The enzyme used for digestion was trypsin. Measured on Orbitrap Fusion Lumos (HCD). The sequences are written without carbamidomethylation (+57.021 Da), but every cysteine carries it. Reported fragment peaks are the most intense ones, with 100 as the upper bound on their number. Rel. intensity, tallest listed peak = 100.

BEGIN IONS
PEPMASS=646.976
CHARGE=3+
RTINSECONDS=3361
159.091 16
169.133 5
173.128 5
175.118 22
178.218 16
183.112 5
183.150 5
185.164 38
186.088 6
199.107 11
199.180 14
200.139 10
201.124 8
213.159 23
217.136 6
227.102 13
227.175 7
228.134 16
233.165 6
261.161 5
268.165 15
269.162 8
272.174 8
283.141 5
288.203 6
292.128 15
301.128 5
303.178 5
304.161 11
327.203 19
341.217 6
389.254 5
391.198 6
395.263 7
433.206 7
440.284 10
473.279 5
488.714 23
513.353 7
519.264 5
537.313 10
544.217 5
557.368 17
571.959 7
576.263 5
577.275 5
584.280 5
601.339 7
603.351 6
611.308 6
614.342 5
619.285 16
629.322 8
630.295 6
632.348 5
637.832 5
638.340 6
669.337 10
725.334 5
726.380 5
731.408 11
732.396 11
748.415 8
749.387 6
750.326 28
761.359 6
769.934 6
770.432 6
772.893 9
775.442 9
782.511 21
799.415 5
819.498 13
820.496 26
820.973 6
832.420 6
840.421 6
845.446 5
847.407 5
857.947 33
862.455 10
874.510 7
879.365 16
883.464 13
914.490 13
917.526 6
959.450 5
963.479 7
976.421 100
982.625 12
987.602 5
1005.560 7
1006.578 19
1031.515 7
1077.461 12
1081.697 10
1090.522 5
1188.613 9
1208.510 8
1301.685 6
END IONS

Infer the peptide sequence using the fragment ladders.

The precursor ion at m/z 646.976 carries charge 3+, so its neutral mass is 1937.906 Da.

With water plus a proton (19.018) as the starting point, the y ladder from the C-terminus reads:
y1 175.118: +156.100 = R
y2 304.161: +129.043 = E
y3 433.206: +129.045 = E
y4 619.285: +186.079 = W
y5 750.326: +131.041 = M
y6 879.365: +129.039 = E
y7 976.421: +97.056 = P
y8 1077.461: +101.040 = T
y9 1208.510: +131.049 = M
Beyond the last y ion, up to the whole peptide (MH+): 730.40 = a gap that this step does not resolve

Here is the b series, read from the N-terminus and starting from a proton (1.007):
b2 213.159: +212.152 = possibly L/I + V (order not shown)
b3 327.203: +114.044 = N
b4 440.284: +113.081 = L/I
b5 603.351: +163.067 = Y
b6 731.408: +128.057 = Q
b7 862.455: +131.047 = M

Putting the steps together: {212.152}NLYQMTPEMWEER. This is not a full sequence. I and L are not distinguished.

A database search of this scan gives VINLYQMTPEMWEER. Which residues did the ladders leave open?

VI weighs 212.152, for the gap of 212.152.
Whole peptide: calculated 1937.902 Da, measured 1937.906.

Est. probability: 99%
Explained peaks:
| m/z | ion |
|---|---|
| 159.09 | imm W |
| 175.12 | y1 |
| 185.16 | a2 |
| 213.16 | b2 |
| 304.16 | y2 |
| 327.20 | b3 |
| 341.22 | INL internal |
| 391.20 | NLY internal |
| 433.21 | y3 |
| 440.28 | b4 |
| 488.71 | y7^2 |
| 603.35 | b5 |
| 619.29 | y4 |
| 731.41 | b6 |
| 750.33 | y5 |
| 862.46 | b7 |
| 879.37 | y6 |
| 963.48 | b8 |
| 976.42 | y7 |
| 1077.46 | y8 |
| 1208.51 | y9 |